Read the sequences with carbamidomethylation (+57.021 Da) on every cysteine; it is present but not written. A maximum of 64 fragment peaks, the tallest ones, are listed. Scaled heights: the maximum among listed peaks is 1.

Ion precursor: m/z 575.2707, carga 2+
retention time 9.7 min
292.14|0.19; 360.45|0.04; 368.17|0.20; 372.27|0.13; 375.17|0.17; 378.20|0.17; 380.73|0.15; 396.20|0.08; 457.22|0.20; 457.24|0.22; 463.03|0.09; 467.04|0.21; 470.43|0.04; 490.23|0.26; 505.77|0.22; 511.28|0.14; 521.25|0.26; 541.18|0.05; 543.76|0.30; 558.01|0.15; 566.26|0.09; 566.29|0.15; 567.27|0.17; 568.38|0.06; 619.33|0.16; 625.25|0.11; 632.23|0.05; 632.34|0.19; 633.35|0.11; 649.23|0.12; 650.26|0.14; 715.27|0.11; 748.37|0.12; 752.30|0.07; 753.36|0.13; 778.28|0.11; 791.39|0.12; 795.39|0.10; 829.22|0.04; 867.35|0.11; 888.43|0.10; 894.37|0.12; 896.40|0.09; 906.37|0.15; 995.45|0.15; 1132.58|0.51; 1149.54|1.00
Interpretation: GPTM[Oxidation]DMEKPK
Confidence in the match: very likely
Alternatives: none
Modifications: oxidation on M4 | Matched intensity: 25% | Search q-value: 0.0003 | Protein: Hypothetical lipoprotein (BruAb1_1361, Q57CE2) | Protein positions: 51-60 | Species: Brucella abortus | Neutral mass: 1148.527 Da | Stretches of unproven order: G1-P2, T3-D5, P9-K10
Peak assignments: 372.27 -> y3; 566.26 -> prec-H2O 2+; 632.34 -> y5; 649.23 -> b6; 778.28 -> b7; 906.37 -> b8; 995.45 -> y8; 1149.54 -> prec

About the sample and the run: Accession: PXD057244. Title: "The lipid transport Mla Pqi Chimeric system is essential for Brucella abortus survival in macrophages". The sample was obtained from Brucella abortus. Conditions of this sample: material: cell lysate; extract: Strep-tag affinity pull-down of MpcA (MagStrep XT beads). Digestion enzyme: trypsin. MS used: timsTOF Pro.